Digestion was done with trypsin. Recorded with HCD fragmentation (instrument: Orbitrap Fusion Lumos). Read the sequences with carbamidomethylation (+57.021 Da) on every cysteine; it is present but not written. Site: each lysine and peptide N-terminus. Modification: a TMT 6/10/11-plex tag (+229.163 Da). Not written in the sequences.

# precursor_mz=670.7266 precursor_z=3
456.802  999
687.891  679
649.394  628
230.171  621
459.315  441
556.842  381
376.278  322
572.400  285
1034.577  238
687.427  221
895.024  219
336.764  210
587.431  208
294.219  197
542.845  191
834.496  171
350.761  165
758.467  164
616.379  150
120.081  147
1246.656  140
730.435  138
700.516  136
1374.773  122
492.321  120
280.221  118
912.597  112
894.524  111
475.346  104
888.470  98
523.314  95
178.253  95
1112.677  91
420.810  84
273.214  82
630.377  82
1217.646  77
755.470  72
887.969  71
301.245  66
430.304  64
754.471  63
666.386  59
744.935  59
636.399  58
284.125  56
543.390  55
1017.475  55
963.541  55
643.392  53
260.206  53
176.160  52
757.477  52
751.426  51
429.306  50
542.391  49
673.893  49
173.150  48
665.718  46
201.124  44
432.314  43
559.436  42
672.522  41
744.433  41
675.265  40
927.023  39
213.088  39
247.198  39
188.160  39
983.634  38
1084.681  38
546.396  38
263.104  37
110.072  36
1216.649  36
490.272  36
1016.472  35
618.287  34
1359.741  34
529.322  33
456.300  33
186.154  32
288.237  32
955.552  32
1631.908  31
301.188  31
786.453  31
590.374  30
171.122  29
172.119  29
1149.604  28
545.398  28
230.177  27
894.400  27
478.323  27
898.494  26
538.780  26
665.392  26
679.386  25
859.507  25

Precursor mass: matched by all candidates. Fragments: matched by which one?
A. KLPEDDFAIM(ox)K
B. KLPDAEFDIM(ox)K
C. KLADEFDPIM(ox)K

The answer is B, KLPDAEFDIM(ox)K.

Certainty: firm
Peak annotations: 456.802 = b4++; 687.891 = b8++; 649.394 = precursor-CH4SO+++; 230.171 = whole tag; 459.315 = y2-CH4SO; 556.842 = b6++; 376.278 = y1; 572.400 = y3-CH4SO; 1034.577 = y7-CH4SO; 687.427 = y4-CH4SO; 587.431 = b1; 294.219 = b1++; 834.496 = y5-CH4SO; 350.761 = b2++; 120.081 = F immonium; 1246.656 = y9-CH4SO; 700.516 = b2; 1374.773 = b8; 492.321 = b5++; 912.597 = b4; 523.314 = y2; 1112.677 = b6; 630.377 = b7++; 744.935 = b9++ isotope; 636.399 = y3; 284.125 = int(PDA); 963.541 = y6-CH4SO; 751.426 = y4; 559.436 = a1; 672.522 = a2; 744.433 = b9++; 675.265 = int(PDAEFD); 983.634 = b5; 1084.681 = a6; 1359.741 = y10-CH4SO; 1149.604 = y8-CH4SO; 898.494 = y5